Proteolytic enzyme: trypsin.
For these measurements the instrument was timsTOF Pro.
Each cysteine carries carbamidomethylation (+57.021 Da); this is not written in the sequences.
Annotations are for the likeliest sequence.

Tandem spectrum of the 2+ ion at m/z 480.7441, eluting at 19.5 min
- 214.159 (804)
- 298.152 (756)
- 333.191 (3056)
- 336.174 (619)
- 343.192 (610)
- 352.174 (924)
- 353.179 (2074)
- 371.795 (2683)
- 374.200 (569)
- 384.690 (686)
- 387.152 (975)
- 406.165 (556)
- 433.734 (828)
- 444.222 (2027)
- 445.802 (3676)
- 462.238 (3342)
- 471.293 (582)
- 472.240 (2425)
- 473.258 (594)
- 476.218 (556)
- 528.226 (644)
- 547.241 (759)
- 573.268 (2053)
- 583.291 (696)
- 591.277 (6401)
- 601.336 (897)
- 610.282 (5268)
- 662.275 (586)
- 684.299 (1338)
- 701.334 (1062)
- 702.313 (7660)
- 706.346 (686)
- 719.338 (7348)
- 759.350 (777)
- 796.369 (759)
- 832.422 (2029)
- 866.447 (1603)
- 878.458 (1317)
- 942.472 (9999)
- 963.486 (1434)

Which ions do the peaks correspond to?
333.191	y2
462.238	y3
591.277	y4
719.338	y5
832.422	y6
444.222	y3-H2O
573.268	y4-H2O
701.334	y5-H2O
702.313	y5-NH3
353.179	b3-NH3
610.282	b5-H2O
796.369	b6-H2O
214.159	a2
387.152	int QEE

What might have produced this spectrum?
QIQEEWK, 0.99